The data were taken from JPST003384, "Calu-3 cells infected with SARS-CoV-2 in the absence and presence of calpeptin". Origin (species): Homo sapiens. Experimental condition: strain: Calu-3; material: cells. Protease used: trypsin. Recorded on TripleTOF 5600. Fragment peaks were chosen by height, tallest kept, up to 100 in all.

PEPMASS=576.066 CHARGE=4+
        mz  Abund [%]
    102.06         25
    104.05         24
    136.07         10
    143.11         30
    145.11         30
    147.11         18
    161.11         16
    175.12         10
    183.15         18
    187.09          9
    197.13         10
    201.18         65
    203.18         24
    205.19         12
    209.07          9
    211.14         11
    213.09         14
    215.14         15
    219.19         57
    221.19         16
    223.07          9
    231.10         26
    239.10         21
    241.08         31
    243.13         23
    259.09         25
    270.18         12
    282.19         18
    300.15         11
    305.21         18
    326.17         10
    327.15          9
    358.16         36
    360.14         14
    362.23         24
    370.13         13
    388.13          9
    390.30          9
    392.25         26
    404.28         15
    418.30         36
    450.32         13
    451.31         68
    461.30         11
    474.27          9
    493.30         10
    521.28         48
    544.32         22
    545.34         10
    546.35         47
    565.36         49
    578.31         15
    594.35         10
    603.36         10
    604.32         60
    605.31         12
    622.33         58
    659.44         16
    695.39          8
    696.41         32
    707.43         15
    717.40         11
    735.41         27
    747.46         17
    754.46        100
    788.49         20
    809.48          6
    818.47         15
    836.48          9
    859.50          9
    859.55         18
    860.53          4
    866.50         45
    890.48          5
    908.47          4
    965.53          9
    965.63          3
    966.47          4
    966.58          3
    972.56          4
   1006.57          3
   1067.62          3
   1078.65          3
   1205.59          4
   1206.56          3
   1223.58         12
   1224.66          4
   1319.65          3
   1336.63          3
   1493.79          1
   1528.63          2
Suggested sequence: (+304.21)-SETITEEELVGLMNK(+304.21)
Confidence: 0.99
Modified residues: an iTRAQ 8-plex tag on the N-terminus and an iTRAQ 8-plex tag on K15
Matched intensity: 33%
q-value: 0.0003
Source protein: Carbonyl reductase [NADPH] 1 (CBR1, P16152)
Location: 160-174
Taxon: Homo sapiens
Residues the ladder does not order: L9-V10
Peak annotations:
* 451.31 = y1
* 565.36 = y2
* 696.41 = y3
* 809.48 = y4
* 866.50 = y5
* 1078.65 = y7
* 392.25 = b1
* 521.28 = b2
* 622.33 = b3
* 735.41 = b4
* 836.48 = b5
* 1223.58 = b8
* 604.32 = b3-18
* 717.40 = b4-18
* 818.47 = b5-18
* 1205.59 = b8-18
* 493.30 = a2
* 270.18 = int(LVG)
* 102.06 = immonium E
* 104.05 = immonium M
* 305.21 = cleaved tag